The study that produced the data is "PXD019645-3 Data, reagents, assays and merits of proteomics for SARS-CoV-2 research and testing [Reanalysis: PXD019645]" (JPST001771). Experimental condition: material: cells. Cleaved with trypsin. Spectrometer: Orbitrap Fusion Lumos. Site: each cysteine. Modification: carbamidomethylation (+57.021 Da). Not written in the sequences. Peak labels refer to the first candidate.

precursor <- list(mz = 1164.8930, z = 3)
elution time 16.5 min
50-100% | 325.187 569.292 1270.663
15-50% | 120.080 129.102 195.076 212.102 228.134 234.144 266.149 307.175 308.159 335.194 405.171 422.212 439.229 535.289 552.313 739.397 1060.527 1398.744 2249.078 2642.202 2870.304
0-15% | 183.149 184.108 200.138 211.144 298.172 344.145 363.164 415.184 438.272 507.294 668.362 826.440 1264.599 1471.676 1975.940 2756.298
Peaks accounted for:
mz,ion
120.080,immonium F
129.102,y1-18
183.149,int(PL-28)
184.108,a2
195.076,b2-17
200.138,int(LN-28)
211.144,int(PL)
212.102,b2
228.134,int(LN)
234.144,y2
307.175,b3-18
308.159,b3-17
325.187,b3
335.194,y3
344.145,int(DLD)
415.184,int(ADLD)
438.272,int(PLNL)
439.229,b4
535.289,b5-17
552.313,b5
569.292,y5
668.362,y6
739.397,y7
1060.527,y10
1270.663,y12
1975.940,y18
2249.078,y21
2642.202,y24
2870.304,y26
Putative peptide: NPLNLADLDMFSSVNCSSEKPLSFSAVFSTSK
ID confidence: 99%
PTMs: only the fixed ones
Molecular formula: C152H238N38O52S2
Theoretical neutral mass: 3491.6589 Da
Bonds covered: 15 of 31
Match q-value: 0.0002
Order not fixed by the main ion series: N1-P2, D7-L8, D9-F11, S12-V14, N15-K20, P21-L22, S23-S25, F28-S29, S31-K32